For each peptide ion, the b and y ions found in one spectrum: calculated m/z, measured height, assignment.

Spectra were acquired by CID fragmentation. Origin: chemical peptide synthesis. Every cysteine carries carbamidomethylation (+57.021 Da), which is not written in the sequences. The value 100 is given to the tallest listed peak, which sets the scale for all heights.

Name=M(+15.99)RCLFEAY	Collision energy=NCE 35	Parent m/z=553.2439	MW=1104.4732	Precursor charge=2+
# mass/charge	abundance [%]	annotation
182.081	20	y1
253.118	12	y2
304.144	2	b2
382.161	4	y3
427.188	14	b6^2
462.707	100	b7^2
464.174	4	b3
479.726	1	y7^2
529.229	5	y4
577.258	8	b4
724.327	13	b5
853.370	22	b6
924.407	30	b7
END

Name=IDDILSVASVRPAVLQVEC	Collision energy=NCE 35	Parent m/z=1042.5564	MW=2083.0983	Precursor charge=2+
# mass/charge	abundance [%]	annotation
308.091	3	y2
344.145	3	b3
407.159	7	y3
457.229	5	b4
535.218	5	y4
536.284	1	y9^2
570.313	5	b5
648.302	13	y5
657.345	2	b6
669.375	2	b13^2
714.387	4	y13^2
747.371	4	y6
756.414	5	b7
757.903	2	y14^2
814.445	2	y15^2
818.408	1	y7
827.451	6	b8
839.480	8	b16^2
870.987	3	y16^2
889.015	9	b17^2
914.483	2	b9
915.460	62	y8
928.501	1	y17^2
953.536	8	b18^2
986.014	2	y18^2
1013.551	6	b10
1071.562	100	y9
1169.652	80	b11
1170.630	47	y10
1257.662	52	y11
1328.699	39	y12
1337.742	7	b13
1427.767	6	y13
1436.811	32	b14
1514.800	15	y14
1549.895	18	b15
1627.884	3	y15
1677.953	14	b16
1777.022	15	b17
END

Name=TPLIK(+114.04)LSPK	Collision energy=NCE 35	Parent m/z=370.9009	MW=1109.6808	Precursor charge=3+
# mass/charge	abundance [%]	annotation
147.113	11	y1
166.102	7	y3^2
199.108	33	b2
222.644	5	y4^2
244.166	52	y2
312.192	40	b3
331.198	95	y3
334.211	100	b5^2
343.713	100	y5^2
390.753	28	b6^2
400.255	55	y6^2
425.276	65	b4
434.269	28	b7^2
444.282	74	y4
456.797	63	y7^2
482.795	5	b8^2
505.324	94	y8^2
667.414	6	b5
686.420	10	y5
780.498	1	b6
END

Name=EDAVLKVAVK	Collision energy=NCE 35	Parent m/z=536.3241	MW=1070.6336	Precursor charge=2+
# mass/charge	abundance [%]	annotation
245.077	7	b2
316.114	21	b3
317.218	14	y3
414.289	100	y8^2
415.182	43	b4
416.287	29	y4
471.803	36	y9^2
544.382	29	y5
657.466	93	y6
756.534	29	y7
826.467	14	b8
827.571	21	y8
925.535	29	b9
END

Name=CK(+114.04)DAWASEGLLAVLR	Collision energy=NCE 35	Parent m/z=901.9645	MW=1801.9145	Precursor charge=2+
# mass/charge	abundance [%]	annotation
288.203	7	y2
387.271	12	y3
403.176	8	b2
458.309	24	y4
514.809	1	y10^2
518.203	9	b3
571.393	27	y5
589.240	11	b4
643.367	2	y12^2
684.477	7	y6
700.880	2	y13^2
741.498	35	y7
758.367	10	b13^2
775.319	30	b5
814.909	1	b14^2
821.949	3	y14^2
846.356	28	b6
870.541	27	y8
933.388	6	b7
957.573	66	y9
1028.610	100	y10
1062.431	12	b8
1119.452	6	b9
1214.689	52	y11
1232.536	13	b10
1285.726	23	y12
1345.620	11	b11
1400.753	34	y13
1416.658	8	b12
1515.726	10	b13
1628.810	5	b14
END

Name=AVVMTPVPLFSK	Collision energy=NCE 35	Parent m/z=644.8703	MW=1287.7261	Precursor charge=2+
# mass/charge	abundance [%]	annotation
234.145	3	y2
270.181	13	b3
381.213	3	y3
401.222	10	b4
444.763	3	y8^2
502.269	40	b5
510.283	2	y9^2
559.818	26	y10^2
591.350	20	y5
599.322	2	b6
609.352	2	y11^2
690.419	1	y6
698.391	11	b7
787.471	100	y7
888.519	44	y8
908.527	2	b9
1019.559	27	y9
1055.596	6	b10
1118.628	10	y10
END

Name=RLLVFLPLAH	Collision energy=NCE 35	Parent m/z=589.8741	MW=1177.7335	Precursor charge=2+
# mass/charge	abundance [%]	annotation
227.114	10	y2
340.198	1	y3
371.752	4	b6^2
420.279	8	b7^2
437.251	29	y4
455.281	2	y8^2
476.821	4	b8^2
482.345	6	b4
511.823	4	y9^2
550.335	6	y5
629.413	8	b5
697.403	4	y6
742.497	55	b6
796.472	1	y7
839.550	2	b7
952.634	27	b8
1022.640	2	y9
1023.671	100	b9
END

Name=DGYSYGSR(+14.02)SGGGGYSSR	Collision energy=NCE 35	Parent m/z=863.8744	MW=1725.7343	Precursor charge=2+
# mass/charge	abundance [%]	annotation
652.803	1	y13^2
740.332	4	y8
777.850	2	y15^2
806.361	100	y16^2
827.364	7	y9
END

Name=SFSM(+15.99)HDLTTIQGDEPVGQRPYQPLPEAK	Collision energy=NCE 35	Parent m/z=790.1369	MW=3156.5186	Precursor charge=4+
# mass/charge	abundance [%]	annotation
347.193	1	y3
391.724	1	y7^2
444.245	7	y4
468.200	2	b8^2
518.724	4	b9^2
527.291	20	y14^3
557.329	11	y5
570.305	3	y15^3
575.266	7	b10^2
599.833	4	y10^2
608.648	3	y16^3
627.655	3	y17^3
639.295	11	b11^2
654.382	8	y6
663.862	13	y11^2
667.806	6	b12^2
670.341	22	y18^3
692.373	10	y12^2
705.997	3	b19^3
708.036	11	y19^3
721.261	2	b6
725.319	9	b13^2
738.348	3	b20^3
741.907	8	y13^2
775.401	10	y21^3
782.441	2	y7
834.345	5	b7
835.389	3	b22^3
838.367	2	b15^2
851.438	2	y23^3
854.954	18	y15^2
887.901	2	b16^2
897.124	1	y24^3
905.434	3	b24^3
912.468	25	y16^2
916.412	3	b17^2
935.393	8	b8
937.785	2	b25^3
940.979	100	y17^2
945.504	1	y8
946.136	1	y25^3
975.147	5	y26^3
980.441	3	b18^2
1005.008	69	y18^2
1036.440	13	b9
1042.557	3	y9
1058.492	2	b19^2
1061.550	5	y19^2
1149.525	11	b10
1277.583	1	b11
1578.674	3	b14
1579.859	2	y14
END